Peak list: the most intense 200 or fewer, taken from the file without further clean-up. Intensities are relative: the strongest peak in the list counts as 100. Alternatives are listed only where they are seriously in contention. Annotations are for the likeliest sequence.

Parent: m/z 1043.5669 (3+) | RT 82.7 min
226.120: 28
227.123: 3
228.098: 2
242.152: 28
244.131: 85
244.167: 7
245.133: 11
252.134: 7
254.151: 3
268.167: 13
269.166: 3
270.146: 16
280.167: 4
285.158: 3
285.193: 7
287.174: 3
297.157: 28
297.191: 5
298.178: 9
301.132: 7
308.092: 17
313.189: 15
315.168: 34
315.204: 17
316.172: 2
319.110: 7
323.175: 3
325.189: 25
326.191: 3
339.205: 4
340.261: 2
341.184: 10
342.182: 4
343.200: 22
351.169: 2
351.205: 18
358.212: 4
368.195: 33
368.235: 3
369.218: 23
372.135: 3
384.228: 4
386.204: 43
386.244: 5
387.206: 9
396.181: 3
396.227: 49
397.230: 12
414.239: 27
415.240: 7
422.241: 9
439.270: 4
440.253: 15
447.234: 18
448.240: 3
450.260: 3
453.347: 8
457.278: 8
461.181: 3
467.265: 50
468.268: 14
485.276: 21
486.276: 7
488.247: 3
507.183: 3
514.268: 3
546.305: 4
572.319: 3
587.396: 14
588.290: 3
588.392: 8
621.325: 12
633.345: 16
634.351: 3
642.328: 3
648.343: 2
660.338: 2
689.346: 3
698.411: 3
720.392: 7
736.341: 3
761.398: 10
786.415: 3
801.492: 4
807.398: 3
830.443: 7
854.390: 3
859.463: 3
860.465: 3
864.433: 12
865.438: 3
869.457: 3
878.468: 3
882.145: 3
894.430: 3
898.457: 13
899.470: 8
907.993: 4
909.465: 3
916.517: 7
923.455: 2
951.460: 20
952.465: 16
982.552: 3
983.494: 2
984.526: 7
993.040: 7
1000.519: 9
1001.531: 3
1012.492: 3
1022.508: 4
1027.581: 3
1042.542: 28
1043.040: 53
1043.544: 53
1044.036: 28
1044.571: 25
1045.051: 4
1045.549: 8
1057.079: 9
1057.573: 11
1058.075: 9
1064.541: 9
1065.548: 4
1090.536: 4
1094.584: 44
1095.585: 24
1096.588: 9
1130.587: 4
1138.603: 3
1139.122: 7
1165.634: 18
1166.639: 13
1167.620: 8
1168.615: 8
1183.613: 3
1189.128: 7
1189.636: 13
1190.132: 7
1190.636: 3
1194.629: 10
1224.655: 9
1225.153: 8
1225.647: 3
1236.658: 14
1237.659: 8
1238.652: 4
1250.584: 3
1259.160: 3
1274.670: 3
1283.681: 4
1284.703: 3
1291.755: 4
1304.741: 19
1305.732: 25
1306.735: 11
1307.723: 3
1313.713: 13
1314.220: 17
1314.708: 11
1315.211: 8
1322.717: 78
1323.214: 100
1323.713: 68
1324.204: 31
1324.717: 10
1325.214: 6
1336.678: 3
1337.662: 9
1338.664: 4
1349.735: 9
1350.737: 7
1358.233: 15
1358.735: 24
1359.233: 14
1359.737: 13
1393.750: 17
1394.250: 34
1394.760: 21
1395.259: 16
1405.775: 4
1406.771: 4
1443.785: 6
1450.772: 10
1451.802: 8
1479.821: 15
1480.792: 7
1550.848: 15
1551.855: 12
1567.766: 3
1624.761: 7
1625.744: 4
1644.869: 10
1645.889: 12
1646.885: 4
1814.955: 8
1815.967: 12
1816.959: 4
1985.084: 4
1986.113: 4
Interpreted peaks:
  226.120 b3-H2O
  227.123 b3-H2O isotope
  242.152 internal AAV
  244.131 b3
  245.133 b3 isotope
  268.167 internal APV
  297.157 internal QSV-H2O
  301.132 internal HY
  313.189 internal AAVA
  315.168 internal QSV
  315.204 a4
  316.172 internal QSV isotope
  325.189 b4-H2O
  326.191 b4-H2O isotope
  339.205 internal VAAP
  343.200 b4
  369.218 internal PVAT
  386.244 a5
  396.227 b5-H2O
  397.230 b5-H2O isotope
  414.239 b5
  415.240 b5 isotope
  447.234 y3
  448.240 y3 isotope
  457.278 a6
  467.265 b6-H2O
  468.268 b6-H2O isotope
  485.276 b6
  486.276 b6 isotope
  546.305 y4
  633.345 y5
  634.351 y5 isotope
  761.398 y6
  898.457 y7
  907.993 y17++
  982.552 b22++
  984.526 y19-NH3++
  993.040 y19++
  1057.079 y21++
  1057.573 y21++ isotope
  1058.075 y21++ 2nd isotope
  1094.584 y9
  1095.585 y9 isotope
  1096.588 y9 2nd isotope
  1138.603 y22++
  1165.634 y10
  1166.639 y10 isotope
  1183.613 b14-H2O
  1189.128 y23++
  1189.636 y23++ isotope
  1190.132 y23++ 2nd isotope
  1190.636 y23++ 3rd isotope
  1224.655 y24++
  1225.153 y24++ isotope
  1225.647 y24++ 2nd isotope
  1236.658 y11
  1237.659 y11 isotope
  1283.681 b28-NH3++
  1313.713 y26-H2O++
  1314.220 y26-H2O++ isotope
  1322.717 y26++
  1323.214 y26++ isotope
  1323.713 y26++ 2nd isotope
  1324.204 y26++ 3rd isotope
  1349.735 y12
  1350.737 y12 isotope
  1358.233 y27++
  1358.735 y27++ isotope
  1359.233 y27++ 2nd isotope
  1359.737 y27++ 3rd isotope
  1393.750 y28++
  1394.250 y28++ isotope
  1394.760 y28++ 2nd isotope
  1395.259 y28++ 3rd isotope
  1450.772 y13
  1644.869 y15
  1814.955 y17
  1815.967 y17 isotope
  1816.959 y17 2nd isotope
  1985.084 y19
Likeliest peptide: TAAVAAPVATYGAGLGLGHTLAAPVHQSVHYK
Chance of being right: 99%
Other candidates: none found
Modified residues: none; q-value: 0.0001; Protein: Cuticle protein, putative (IscW_ISCW010484, B7Q9P9); Protein's organism: Ixodes scapularis; Stretches of unproven order: T1-A3, P7-V8, G12-A13, G14-L15, G16-L17, G18-H19, P24-V25, H30-K32

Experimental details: Species listed for the study: Ixodes scapularis and Oryctolagus cuniculus. The study identifies proteins forming the inner core layer of Ixodes scapularis attachment cement, aiming to find targets whose disruption would prevent tick feeding. Cement was isolated by laser-capture microdissection from cryosections of rabbit skin biopsies at sites where adult female ticks had been attached for 6 h or 24 h, and proteins were identified by LC-MS/MS, with unfed tick mouthparts used for comparison. The sample: extract: urea protein extract, trypsin digest. Digestion: trypsin. The spectra were recorded on Q Exactive HF.